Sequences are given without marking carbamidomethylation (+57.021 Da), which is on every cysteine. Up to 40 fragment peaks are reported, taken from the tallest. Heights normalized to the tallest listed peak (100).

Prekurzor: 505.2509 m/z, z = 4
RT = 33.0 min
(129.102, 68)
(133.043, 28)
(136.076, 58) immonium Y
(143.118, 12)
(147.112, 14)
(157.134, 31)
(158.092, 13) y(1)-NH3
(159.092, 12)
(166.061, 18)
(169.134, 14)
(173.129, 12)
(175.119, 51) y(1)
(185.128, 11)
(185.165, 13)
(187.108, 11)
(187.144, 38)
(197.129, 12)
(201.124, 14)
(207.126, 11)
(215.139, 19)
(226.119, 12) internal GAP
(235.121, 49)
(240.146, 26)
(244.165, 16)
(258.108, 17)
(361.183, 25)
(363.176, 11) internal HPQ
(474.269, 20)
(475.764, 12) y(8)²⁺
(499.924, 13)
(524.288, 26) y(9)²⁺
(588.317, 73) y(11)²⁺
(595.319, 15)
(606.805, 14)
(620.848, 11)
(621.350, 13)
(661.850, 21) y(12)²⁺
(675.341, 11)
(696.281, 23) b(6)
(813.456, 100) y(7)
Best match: YKDSSDFGAPHPQVQSVR (highly likely)
PTMs: none
Precursor error: +4.5 ppm
Share of listed intensity explained: 41%
Cleavages seen: 6 of 17
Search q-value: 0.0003
Observed mass: 2016.974 Da
Termini: one end was not made by the enzyme

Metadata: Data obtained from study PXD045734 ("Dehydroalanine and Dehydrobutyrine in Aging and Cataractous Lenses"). This sample is of Homo sapiens origin. Sample details: material: lens fiber cells; extract: urea-insoluble fraction; lens region: cortex. Proteolysis was carried out with trypsin. The mass spectrometer used was Q Exactive, with HCD as the fragmentation method.